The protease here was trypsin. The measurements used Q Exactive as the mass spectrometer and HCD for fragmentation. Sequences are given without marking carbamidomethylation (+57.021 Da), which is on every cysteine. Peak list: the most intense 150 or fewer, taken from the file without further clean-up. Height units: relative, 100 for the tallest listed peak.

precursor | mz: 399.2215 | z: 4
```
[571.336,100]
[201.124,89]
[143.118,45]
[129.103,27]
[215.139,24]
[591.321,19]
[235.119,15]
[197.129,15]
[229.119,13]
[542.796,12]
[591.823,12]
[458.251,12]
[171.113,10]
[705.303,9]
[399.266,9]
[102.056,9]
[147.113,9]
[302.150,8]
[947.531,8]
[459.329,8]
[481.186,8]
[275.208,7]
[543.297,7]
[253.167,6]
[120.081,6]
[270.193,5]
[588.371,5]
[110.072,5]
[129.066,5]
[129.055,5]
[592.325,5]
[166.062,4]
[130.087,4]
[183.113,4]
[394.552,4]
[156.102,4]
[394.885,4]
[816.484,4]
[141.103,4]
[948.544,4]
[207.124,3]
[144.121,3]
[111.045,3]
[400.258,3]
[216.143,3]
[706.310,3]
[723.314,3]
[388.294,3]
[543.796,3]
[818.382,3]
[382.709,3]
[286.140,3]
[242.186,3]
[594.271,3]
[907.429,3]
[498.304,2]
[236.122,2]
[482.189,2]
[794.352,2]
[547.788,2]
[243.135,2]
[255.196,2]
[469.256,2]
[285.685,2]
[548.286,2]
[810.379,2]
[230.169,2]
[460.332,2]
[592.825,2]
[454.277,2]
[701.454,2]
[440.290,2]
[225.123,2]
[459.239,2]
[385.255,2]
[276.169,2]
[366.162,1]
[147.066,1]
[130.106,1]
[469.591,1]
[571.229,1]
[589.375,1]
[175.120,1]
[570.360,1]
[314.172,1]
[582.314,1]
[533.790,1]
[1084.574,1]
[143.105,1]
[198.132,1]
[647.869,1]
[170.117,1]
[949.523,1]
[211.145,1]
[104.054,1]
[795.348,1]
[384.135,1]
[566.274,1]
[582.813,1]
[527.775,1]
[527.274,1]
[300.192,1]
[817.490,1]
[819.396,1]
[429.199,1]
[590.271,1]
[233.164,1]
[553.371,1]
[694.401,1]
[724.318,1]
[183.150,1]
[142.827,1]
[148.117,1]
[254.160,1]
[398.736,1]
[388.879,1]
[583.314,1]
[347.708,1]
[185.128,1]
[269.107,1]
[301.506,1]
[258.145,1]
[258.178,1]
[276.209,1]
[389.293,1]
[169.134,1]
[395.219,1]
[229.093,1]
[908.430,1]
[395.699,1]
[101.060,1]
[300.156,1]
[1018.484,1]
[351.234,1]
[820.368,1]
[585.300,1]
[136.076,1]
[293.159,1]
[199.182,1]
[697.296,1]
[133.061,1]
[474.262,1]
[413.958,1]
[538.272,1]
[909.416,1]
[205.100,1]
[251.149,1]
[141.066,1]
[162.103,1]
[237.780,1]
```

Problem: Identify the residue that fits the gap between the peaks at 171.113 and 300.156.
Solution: The difference is 129.043, which corresponds to glutamate (E), residue mass 129.043.

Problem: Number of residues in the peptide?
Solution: Its length is 14 residues.

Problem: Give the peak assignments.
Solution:
E immonium: 102.056
M immonium: 104.054
H immonium: 110.072
y(1)-H2O: 129.103
y(1)-NH3: 130.087
y(1)-H2O isotope: 130.106
a(2): 143.118
a(2) isotope: 144.121
y(1): 147.113
y(1) isotope: 148.117
b(2): 171.113
int(IP-CO): 183.150
int(AL): 185.128
int(VE-CO): 201.124
int(PH-CO): 207.124
int(IP): 211.145
int(EI-CO): 215.139
int(EI-CO) isotope: 216.143
int(EI-H2O): 225.123
int(VE): 229.119
y(4)++: 230.169
int(PH): 235.119
int(PH) isotope: 236.122
int(LK): 242.186
int(EI): 243.135
int(HM): 269.107
y(2): 275.208
y(2) isotope: 276.209
y(5)-H2O++: 285.685
b(3): 300.156
int(IEA): 314.172
y(6)++: 351.234
int(PHM): 366.162
int(HMD): 384.135
y(3): 388.294
y(10)+++: 394.552
y(10)+++ isotope: 394.885
y(10)+++ 2nd isotope: 395.219
int(DIEA): 429.199
y(4): 459.329
y(4) isotope: 460.332
y(8)++: 474.262
int(PHMD): 481.186
int(PHMD) isotope: 482.189
y(9)-H2O++: 533.790
y(9)++: 542.796
y(9)++ isotope: 543.297
y(9)++ 2nd isotope: 543.796
y(5)-H2O: 570.360
y(10)-H2O++: 582.314
y(10)-H2O++ isotope: 582.813
y(10)-H2O++ 2nd isotope: 583.314
y(5): 588.371
y(5) isotope: 589.375
y(10)++: 591.321
y(10)++ isotope: 591.823
y(10)++ 2nd isotope: 592.325
y(10)++ 3rd isotope: 592.825
int(PHMDI): 594.271
y(11)++: 647.869
y(6): 701.454
int(PHMDIE): 723.314
int(PHMDIE) isotope: 724.318
y(7): 816.484
y(7) isotope: 817.490
y(8): 947.531
y(9): 1084.574

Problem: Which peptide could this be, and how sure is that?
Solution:
  AVEIPHMDIEALKK: 0.99

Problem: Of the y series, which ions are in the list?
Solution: y1, y2, y3, y4, y5, y6, y7, y8, y9, y10 and y11.

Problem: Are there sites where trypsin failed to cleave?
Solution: 1 found, after K13.